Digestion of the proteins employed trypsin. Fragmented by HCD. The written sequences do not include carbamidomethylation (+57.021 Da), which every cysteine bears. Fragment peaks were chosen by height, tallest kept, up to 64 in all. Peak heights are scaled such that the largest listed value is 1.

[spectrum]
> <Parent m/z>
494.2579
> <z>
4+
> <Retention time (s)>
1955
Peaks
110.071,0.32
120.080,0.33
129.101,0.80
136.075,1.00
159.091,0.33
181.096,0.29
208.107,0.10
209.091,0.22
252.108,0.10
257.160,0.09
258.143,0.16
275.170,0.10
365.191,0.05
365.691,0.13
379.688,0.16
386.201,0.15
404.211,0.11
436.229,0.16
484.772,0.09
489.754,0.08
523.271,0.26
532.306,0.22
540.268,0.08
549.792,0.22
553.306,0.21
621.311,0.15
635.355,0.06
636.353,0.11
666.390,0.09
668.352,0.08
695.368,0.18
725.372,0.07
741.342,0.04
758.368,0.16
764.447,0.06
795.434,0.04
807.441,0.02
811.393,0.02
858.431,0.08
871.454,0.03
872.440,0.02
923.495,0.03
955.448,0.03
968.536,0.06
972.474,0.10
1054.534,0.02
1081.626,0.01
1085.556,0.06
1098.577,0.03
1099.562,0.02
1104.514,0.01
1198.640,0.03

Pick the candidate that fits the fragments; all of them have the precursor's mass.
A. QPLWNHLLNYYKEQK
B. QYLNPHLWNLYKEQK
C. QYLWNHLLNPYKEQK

The answer is A. Matched b and y fragment ions: 10 for A, 5 for B and 6 for C.

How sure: 0.99
Peak assignments: 110.071 (imm. H) | 129.101 (y1-H2O) | 136.075 (imm. Y) | 159.091 (imm. W) | 208.107 (b2-H2O) | 209.091 (b2-NH3) | 252.108 (int NH) | 257.160 (y2-H2O) | 258.143 (y2-NH3) | 275.170 (y2) | 365.191 (int NHL) | 379.688 (b6-H2O²⁺) | 386.201 (y3-H2O) | 404.211 (y3) | 436.229 (b7-H2O²⁺) | 489.754 (precursor-H2O⁴⁺) | 532.306 (y4) | 549.792 (b9-H2O²⁺) | 621.311 (b5-H2O) | 668.352 (y10²⁺) | 695.368 (y5) | 725.372 (y11²⁺) | 758.368 (b6-H2O) | 858.431 (y6) | 871.454 (b7-H2O) | 872.440 (b7-NH3) | 955.448 (y7-NH3) | 972.474 (y7) | 1085.556 (y8) | 1098.577 (b9-H2O) | 1099.562 (b9-NH3) | 1198.640 (y9)